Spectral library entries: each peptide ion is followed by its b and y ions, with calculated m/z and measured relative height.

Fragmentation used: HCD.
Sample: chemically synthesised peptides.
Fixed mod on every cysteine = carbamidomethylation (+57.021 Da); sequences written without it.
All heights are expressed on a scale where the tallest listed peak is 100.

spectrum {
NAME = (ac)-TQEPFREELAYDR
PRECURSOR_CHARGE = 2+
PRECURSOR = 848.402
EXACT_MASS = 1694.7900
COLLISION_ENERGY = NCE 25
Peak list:
175.119; 100 "y1"
272.124; 5 "b2"
290.146; 7 "y2"
401.167; 8 "b3"
453.209; 6 "y3"
524.246; 6 "y4"
526.262; 3 "y8^2"
530.241; 1 "b8^2"
586.783; 1 "b9^2"
622.301; 2 "b10^2"
637.330; 23 "y5"
648.323; 77 "y10^2"
712.844; 4 "y11^2"
766.373; 11 "y6"
776.873; 4 "y12^2"
801.389; 4 "b6"
895.416; 7 "y7"
930.432; 8 "b7"
1059.474; 16 "b8"
1172.558; 6 "b9"
1243.595; 10 "b10"
1406.659; 4 "b11"
1521.686; 33 "b12"
}

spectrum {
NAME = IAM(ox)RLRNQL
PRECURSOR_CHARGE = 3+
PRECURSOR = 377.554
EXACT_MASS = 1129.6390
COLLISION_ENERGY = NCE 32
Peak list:
132.102; 14 "y1"
185.128; 7 "b2"
400.248; 14 "y6^2"
436.250; 7 "b7^2"
473.766; 21 "y7^2"
500.279; 7 "b8^2"
509.285; 100 "y8^2"
530.305; 14 "y4"
643.389; 21 "y5"
}

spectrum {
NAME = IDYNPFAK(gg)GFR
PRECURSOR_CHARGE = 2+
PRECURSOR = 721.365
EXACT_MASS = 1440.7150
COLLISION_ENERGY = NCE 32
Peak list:
175.119; 4 "y1"
229.118; 13 "b2"
322.187; 2 "y2"
379.209; 12 "y3"
392.182; 8 "b3"
468.756; 27 "y7^2"
506.225; 4 "b4"
525.778; 3 "y8^2"
621.347; 9 "y4"
692.384; 15 "y5"
839.452; 13 "y6"
936.505; 100 "y7"
1050.548; 19 "y8"
1213.611; 8 "y9"
1328.638; 6 "y10"
}